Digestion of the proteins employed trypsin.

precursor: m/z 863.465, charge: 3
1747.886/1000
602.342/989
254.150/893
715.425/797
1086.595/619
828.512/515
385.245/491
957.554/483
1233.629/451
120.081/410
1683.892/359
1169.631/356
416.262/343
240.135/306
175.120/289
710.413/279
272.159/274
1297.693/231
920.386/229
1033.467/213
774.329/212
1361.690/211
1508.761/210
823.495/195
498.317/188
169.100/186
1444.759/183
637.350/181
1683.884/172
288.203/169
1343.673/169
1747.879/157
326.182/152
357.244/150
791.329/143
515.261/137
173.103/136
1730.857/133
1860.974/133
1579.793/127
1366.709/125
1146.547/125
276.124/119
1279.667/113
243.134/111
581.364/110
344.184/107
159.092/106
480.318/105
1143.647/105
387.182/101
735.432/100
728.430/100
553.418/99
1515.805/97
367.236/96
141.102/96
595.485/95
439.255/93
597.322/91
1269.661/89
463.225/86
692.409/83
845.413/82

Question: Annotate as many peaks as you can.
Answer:
  175.120 y1
  288.203 y2
  416.262 y3
  602.342 y4
  715.425 y5
  828.512 y6
  957.554 y7
  1086.595 y8
  1233.629 y9
  1361.690 y10
  1508.761 y11
  1579.793 y12
  1747.886 y14
  1860.974 y15
  272.159 b3
  385.245 b4
  1169.631 y9-64
  1297.693 y10-64
  1343.673 y10-18
  1444.759 y11-64
  1515.805 y12-64
  1683.892 y14-64
  1730.857 y14-17
  254.150 b3-18
  367.236 b4-18
  480.318 b5-18
  710.413 b7-18
  823.495 b8-18
  240.135 internal PAA
  243.134 internal IE
  344.184 internal IET
  515.261 internal PAAFQ
  120.081 Imm-F
  159.092 Imm-W

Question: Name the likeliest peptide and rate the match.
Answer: ATVLIETLPAAFQM[+15.9949]EEIIWQLR - very strong

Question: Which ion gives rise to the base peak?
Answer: Peak at m/z 1747.886, assigned y14: the last 14 residues (PAAFQMEEIIWQLR), charge 1+.